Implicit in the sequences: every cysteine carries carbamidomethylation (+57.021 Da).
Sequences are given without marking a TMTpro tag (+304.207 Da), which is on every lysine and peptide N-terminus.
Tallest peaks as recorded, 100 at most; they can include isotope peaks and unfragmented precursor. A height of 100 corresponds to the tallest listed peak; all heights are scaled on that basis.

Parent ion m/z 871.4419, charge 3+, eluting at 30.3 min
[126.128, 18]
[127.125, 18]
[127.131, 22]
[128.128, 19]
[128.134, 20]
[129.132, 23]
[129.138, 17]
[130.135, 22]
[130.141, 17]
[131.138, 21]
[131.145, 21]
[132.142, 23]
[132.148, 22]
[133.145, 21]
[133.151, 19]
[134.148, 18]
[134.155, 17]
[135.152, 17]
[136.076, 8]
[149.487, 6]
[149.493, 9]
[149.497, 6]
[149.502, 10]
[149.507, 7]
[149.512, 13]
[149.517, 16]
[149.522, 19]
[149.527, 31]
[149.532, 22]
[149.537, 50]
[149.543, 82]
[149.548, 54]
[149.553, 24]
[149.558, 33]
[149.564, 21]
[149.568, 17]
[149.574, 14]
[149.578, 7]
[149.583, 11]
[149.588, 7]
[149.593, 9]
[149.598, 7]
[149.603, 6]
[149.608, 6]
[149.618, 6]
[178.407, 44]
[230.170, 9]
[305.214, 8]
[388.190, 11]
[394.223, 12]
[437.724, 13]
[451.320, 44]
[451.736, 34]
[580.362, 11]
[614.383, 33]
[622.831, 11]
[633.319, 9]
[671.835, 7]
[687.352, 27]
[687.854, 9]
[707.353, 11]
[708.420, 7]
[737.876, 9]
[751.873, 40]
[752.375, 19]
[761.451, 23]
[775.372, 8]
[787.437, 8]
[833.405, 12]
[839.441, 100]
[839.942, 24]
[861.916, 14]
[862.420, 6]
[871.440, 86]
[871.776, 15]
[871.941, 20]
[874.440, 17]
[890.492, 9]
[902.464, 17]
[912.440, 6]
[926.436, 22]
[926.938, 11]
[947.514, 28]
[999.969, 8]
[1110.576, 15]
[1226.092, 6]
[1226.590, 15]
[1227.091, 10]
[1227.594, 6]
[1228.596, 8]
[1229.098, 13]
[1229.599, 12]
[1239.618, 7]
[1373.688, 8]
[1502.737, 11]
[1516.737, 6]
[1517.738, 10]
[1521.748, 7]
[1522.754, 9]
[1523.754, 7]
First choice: DHAM[+15.9949]VPLEEAAQEYQEK
Reliability: fairly confident
Chemical formula: C101[13C]14H180N24[15N]4O38S
Monoisotopic mass: 2611.3085 Da
Backbone bonds with an ion: 7 of 16
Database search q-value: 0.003
Neutral mass: 2611.304 Da
Order taken from the database: D1-M4, P6-E9, A11-Y14
Peak assignments: 451.320 = y1 | 580.362 = y2 | 708.420 = y3 | 775.372 = b4 | 388.190 = b4 2+ | 874.440 = b5 | 437.724 = b5 2+ | 671.835 = b9 2+ | 707.353 = b10 2+ | 1110.576 = y6-H2O | 871.440 = precursor 3+ | 136.076 = Y immonium | 305.214 = tag ion | 126.128 = reporter | 127.125 = reporter | 127.131 = reporter | 128.128 = reporter | 128.134 = reporter | 129.132 = reporter | 129.138 = reporter | 130.135 = reporter | 130.141 = reporter | 131.138 = reporter | 131.145 = reporter | 132.142 = reporter | 132.148 = reporter | 133.145 = reporter | 133.151 = reporter | 134.148 = reporter | 134.155 = reporter | 135.152 = reporter | 871.776 = precursor 3+ iso1

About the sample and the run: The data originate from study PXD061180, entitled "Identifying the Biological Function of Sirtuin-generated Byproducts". Derived from Homo sapiens. Sample details: strain: HCT116; material: cell lysate; extract: soluble fraction after 48-58 °C heat gradient; multiplexed treatments: water control, O-acetyl-ADP-ribose, ADP-ribose, nicotinamide, NAD, AMP (1 mM each). Digest: trypsin. The fragmentation method was HCD, and the measurements were made on Orbitrap Fusion Lumos.